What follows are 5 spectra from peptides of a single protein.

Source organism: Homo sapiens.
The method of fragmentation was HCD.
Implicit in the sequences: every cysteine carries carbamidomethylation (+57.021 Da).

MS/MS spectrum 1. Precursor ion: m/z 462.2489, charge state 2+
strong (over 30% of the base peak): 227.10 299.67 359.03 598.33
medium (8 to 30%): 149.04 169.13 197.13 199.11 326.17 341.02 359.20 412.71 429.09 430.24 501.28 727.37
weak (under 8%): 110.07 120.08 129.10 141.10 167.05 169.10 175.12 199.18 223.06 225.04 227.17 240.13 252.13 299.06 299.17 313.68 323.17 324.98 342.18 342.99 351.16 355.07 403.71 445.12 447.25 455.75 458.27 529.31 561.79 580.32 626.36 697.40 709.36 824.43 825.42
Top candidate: VPEPAAPSR
Match confidence: 0.99
Fragment ions: 141.10 -> internal-PA-28; 169.10 -> internal-PA; 169.13 -> a2; 175.12 -> y1; 197.13 -> b2; 199.11 -> internal-PE-28; 227.10 -> internal-PE; 240.13 -> internal-PAA; 299.67 -> y6^2; 326.17 -> b3; 342.18 -> y3-17; 359.20 -> y3; 403.71 -> y8-18^2; 412.71 -> y8^2; 430.24 -> y4; 501.28 -> y5; 580.32 -> y6-18; 598.33 -> y6; 709.36 -> y7-18; 727.37 -> y7

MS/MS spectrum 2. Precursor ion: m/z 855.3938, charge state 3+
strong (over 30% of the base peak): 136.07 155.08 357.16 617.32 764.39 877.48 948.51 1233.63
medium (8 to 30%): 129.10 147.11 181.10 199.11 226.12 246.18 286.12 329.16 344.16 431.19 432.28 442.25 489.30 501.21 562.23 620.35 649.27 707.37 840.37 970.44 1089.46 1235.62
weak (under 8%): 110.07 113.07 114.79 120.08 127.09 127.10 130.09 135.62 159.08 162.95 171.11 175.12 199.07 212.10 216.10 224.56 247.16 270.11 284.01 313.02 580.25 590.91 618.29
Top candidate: PTYSMSYSQQGTPGMALGSMGSVVK
Match confidence: 0.99
Fragment ions: 127.09 -> internal-PG-28; 129.10 -> y1-18; 130.09 -> y1-17; 136.07 -> immonium Y; 147.11 -> y1; 155.08 -> internal-PG; 159.08 -> internal-GT; 171.11 -> a2; 181.10 -> b2-18; 199.11 -> b2; 216.10 -> internal-SQ; 246.18 -> y2; 286.12 -> internal-PGM; 344.16 -> b3-18; 357.16 -> internal-PGMA; 431.19 -> b4-18; 432.28 -> y4; 489.30 -> y5; 562.23 -> b5-18; 580.25 -> b5; 617.32 -> y13^2; 620.35 -> y6; 649.27 -> b6-18; 707.37 -> y7; 764.39 -> y8; 877.48 -> y9; 948.51 -> y10; 1233.63 -> y13

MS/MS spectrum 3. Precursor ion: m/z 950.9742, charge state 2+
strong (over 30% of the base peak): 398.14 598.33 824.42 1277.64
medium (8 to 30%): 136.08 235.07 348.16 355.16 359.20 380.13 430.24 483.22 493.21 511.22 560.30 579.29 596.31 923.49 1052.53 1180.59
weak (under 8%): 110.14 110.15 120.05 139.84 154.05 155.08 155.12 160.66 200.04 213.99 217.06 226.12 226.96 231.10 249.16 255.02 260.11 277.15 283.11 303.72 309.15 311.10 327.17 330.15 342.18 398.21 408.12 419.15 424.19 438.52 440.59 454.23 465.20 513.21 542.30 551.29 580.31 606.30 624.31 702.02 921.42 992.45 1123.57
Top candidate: ISM[Oxidation]YLPGAEVPEPAAPSR
Match confidence: 0.99
Fragment ions: 136.08 -> immonium Y; 155.08 -> internal-PG; 217.06 -> internal-SM[Oxidation]-18; 226.12 -> internal-PGA; 235.07 -> internal-SM[Oxidation]; 249.16 -> internal-YL-28; 277.15 -> internal-YL; 283.11 -> internal-M[Oxidation]Y-28; 311.10 -> internal-M[Oxidation]Y; 330.15 -> b3-18; 342.18 -> y3-17; 348.16 -> b3; 355.16 -> internal-PGAE; 359.20 -> y3; 380.13 -> internal-SM[Oxidation]Y-18; 398.14 -> internal-SM[Oxidation]Y; 424.19 -> internal-M[Oxidation]YL; 430.24 -> y4; 454.23 -> internal-PGAEV; 483.22 -> a4; 493.21 -> b4-18; 511.22 -> b4; 560.30 -> b5-64; 580.31 -> y6-18; 596.31 -> a5; 598.33 -> y6; 624.31 -> b5; 824.42 -> y8; 923.49 -> y9; 1052.53 -> y10; 1123.57 -> y11; 1180.59 -> y12; 1277.64 -> y13

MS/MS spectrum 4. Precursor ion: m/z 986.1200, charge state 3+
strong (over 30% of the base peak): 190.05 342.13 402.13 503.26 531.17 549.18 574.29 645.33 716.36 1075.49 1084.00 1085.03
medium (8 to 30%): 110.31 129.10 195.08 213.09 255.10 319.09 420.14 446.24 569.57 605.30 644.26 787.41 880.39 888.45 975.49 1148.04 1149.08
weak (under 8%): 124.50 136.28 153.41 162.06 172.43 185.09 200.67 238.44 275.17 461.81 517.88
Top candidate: [Acetyl]-M[Oxidation]ETELKPPGPQQTSGGGGGNSTAAAAGGNQK
Match confidence: 0.99
Fragment ions: 129.10 -> y1-18; 162.06 -> a1; 190.05 -> b1; 255.10 -> b2-64; 275.17 -> y2; 319.09 -> b2; 402.13 -> b3-18; 420.14 -> b3; 446.24 -> y4; 503.26 -> y5; 531.17 -> b4-18; 549.18 -> b4; 574.29 -> y6; 605.30 -> internal-PPGPQQ; 644.26 -> b5-18; 645.33 -> y7; 716.36 -> y8; 787.41 -> y9; 888.45 -> y10; 975.49 -> y11; 1075.49 -> y25-17^2; 1084.00 -> y25^2; 1148.04 -> y26^2

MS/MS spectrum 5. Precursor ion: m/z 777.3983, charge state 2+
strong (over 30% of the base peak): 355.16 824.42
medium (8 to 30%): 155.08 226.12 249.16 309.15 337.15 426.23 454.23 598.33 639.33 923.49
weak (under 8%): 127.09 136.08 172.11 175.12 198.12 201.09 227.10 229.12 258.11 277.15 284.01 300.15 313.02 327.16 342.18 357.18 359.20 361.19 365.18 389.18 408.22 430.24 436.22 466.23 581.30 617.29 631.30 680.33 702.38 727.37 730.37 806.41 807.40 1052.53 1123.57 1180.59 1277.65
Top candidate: YLPGAEVPEPAAPSR
Match confidence: 0.99
Fragment ions: 127.09 -> internal-PG-28; 136.08 -> immonium Y; 155.08 -> internal-PG; 175.12 -> y1; 201.09 -> internal-AE; 226.12 -> internal-PGA; 227.10 -> internal-PE; 229.12 -> internal-EV; 249.16 -> a2; 258.11 -> internal-GAE; 277.15 -> b2; 300.15 -> internal-AEV; 327.16 -> internal-AAPS; 342.18 -> y3-17; 355.16 -> internal-PGAE; 357.18 -> internal-GAEV; 359.20 -> y3; 430.24 -> y4; 454.23 -> internal-PGAEV; 466.23 -> internal-PEPAA; 581.30 -> y6-17; 598.33 -> y6; 631.30 -> b6; 639.33 -> y13^2; 702.38 -> a7; 727.37 -> y7; 730.37 -> b7; 806.41 -> y8-18; 807.40 -> y8-17; 824.42 -> y8; 923.49 -> y9; 1052.53 -> y10; 1123.57 -> y11; 1180.59 -> y12; 1277.65 -> y13

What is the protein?
Transcription factor SOX-2 (SOX2, P48431).

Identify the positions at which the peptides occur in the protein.
METELKPPGPQQTSGGGGGNSTAAAAGGNQK (5-35), PTYSMSYSQQGTPGMALGSMGSVVK (221-245), ISMYLPGAEVPEPAAPSR (274-291), YLPGAEVPEPAAPSR (277-291), VPEPAAPSR (283-291).

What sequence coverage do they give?
The covered part amounts to 74 of 317 residues (23%).